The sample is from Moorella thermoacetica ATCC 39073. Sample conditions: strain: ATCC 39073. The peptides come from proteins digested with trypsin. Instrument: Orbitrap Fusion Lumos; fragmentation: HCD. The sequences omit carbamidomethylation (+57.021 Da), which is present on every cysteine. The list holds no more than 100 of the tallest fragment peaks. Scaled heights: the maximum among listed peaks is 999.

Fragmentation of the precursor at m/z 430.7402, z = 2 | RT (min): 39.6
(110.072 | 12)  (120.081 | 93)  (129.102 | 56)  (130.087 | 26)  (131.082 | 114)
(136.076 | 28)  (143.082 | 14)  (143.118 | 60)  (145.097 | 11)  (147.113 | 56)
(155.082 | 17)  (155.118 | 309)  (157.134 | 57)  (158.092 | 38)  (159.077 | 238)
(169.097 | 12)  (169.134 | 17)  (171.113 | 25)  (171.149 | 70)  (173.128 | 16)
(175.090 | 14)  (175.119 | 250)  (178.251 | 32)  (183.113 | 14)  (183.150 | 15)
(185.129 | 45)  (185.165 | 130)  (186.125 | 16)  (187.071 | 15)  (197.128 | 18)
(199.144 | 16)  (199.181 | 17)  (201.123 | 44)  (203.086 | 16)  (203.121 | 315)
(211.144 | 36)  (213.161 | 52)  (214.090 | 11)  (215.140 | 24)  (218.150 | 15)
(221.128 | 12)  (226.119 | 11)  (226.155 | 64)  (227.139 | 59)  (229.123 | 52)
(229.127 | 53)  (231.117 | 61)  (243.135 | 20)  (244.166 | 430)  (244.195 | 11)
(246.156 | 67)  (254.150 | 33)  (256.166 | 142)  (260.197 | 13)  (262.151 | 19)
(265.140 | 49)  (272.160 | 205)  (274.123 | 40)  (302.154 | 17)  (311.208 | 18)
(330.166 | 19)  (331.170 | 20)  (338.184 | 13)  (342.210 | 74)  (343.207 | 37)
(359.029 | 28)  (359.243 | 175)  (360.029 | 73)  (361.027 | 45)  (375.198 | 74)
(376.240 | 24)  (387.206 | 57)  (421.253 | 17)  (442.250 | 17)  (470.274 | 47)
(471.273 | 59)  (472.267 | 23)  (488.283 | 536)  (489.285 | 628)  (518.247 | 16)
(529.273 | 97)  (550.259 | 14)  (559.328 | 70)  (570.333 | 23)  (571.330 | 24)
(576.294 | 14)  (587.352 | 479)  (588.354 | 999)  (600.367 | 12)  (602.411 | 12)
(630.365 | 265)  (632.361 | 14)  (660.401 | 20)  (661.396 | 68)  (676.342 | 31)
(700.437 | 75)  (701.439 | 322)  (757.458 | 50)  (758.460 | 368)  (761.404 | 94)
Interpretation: VMAALMPK - 99%
Intensity explained: 20% | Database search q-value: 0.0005
Peak identities: 129.102 -> y1-18, 130.087 -> y1-17, 147.113 -> y1, 203.121 -> a2, 226.155 -> y2-18, 227.139 -> y2-17, 231.117 -> b2, 244.166 -> y2, 256.166 -> int. AAL, 274.123 -> int. MAA, 302.154 -> b3, 387.206 -> int. MAAL, 559.328 -> y5, 630.365 -> y6, 761.404 -> y7
Apparently also in the isolation window: TGLVELAR (2+), giving 159.077 -> b2, 175.119 -> y1, 246.156 -> y2, 272.160 -> b3, 359.243 -> y3, 488.283 -> y4, 587.352 -> y5, 700.437 -> y6, 757.458 -> y7